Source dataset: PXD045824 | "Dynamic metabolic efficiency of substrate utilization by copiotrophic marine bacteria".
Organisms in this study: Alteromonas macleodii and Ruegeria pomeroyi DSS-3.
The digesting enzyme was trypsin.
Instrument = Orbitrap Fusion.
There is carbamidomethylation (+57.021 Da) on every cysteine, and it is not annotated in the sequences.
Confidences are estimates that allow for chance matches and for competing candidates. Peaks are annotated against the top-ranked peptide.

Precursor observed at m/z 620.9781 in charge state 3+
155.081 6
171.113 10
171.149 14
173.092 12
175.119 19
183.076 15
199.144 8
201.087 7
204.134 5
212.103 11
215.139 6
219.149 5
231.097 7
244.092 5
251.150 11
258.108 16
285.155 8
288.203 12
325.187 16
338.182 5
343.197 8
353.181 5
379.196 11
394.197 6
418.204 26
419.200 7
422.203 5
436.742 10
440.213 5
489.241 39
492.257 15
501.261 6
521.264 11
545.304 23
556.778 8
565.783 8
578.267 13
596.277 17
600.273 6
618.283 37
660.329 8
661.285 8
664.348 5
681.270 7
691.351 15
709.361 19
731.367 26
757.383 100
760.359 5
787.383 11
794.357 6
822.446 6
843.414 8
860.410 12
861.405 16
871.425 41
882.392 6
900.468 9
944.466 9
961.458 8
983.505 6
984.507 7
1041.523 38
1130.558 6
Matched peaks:
- 175.119: y1 +R
- 418.204: y4 +GGE
- 489.241: y5 +A
- 618.283: y6 +E
- 731.367: y7 +L
- 860.410: y8 +E
- 961.458: y9 +T
- 199.144: b2 +VV
- 787.383: b8
- 394.197: b8++
- 900.468: b9 +L
- 501.261: b10++ +T
- 1130.558: b11 +E
- 565.783: b11++
- 600.273: y6-H2O
- 983.505: b10-H2O
- 492.257: b10-H2O++
- 556.778: b11-H2O++
- 171.149: a2
- 244.092: internal ADG
- 258.108: internal EAG
- 984.507: b10-H2O isotope
Top hit: VVAHHADGLTELEAGGER
Match probability: 0.99
Not ruled out: none
Modified residues: none | Mass error: -0.1 ppm | Bond coverage: 9 of 17 | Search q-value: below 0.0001 | From protein: Molybdate ABC transporter, ATP-binding protein (modC, Q5LVK4) | Species: Ruegeria pomeroyi
Probably co-isolated: IHSGGGSILPTEESHITK, 3+, precursor 621.66. Ions: b2 251.150, b3 338.182, b7 596.277, b8 709.361, b9 822.446, y7 843.414, y8 944.466, y9 1041.523